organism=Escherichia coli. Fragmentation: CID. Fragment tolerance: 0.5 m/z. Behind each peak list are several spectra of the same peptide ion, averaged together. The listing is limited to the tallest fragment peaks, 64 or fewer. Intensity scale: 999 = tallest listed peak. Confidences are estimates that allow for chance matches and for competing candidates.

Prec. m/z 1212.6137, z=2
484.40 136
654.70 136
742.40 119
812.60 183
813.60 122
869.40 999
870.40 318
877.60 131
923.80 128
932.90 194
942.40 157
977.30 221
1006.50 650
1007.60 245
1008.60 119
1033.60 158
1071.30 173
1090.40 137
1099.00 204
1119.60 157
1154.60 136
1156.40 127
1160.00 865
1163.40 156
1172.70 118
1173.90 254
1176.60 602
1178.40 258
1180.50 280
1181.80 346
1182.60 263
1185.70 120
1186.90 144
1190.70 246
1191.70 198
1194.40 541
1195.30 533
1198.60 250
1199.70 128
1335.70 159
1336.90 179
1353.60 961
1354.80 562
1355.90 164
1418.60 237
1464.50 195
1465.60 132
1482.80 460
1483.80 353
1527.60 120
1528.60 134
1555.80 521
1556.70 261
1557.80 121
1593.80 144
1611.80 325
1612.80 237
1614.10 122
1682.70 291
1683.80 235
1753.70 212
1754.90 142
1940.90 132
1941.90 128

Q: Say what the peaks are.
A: 869.40 y9, 1353.60 y13, 1006.50 y10, 1555.80 b14, 1482.80 y14, 1483.80 y14 M+1, 1611.80 y15, 870.40 y9 M+1, 1682.70 y16, 1556.70 b14 M+1, 1198.60 y12-H2O, 1007.60 y10 M+1, 1612.80 b15, 1418.60 b13, 1683.80 y16 M+1, 1099.00 y21²⁺, 1335.70 y13-H2O, 1033.60 y20²⁺, 942.40 b9, 1119.60 y11, 1593.80 y15-H2O, 1940.90 b19, 877.60 y17²⁺, 1199.70 y12-H2O M+1, 1941.90 b19 M+1, 742.40 b7

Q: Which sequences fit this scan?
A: VQMLAQAAEEHPLHGGTGIAHTR, 99%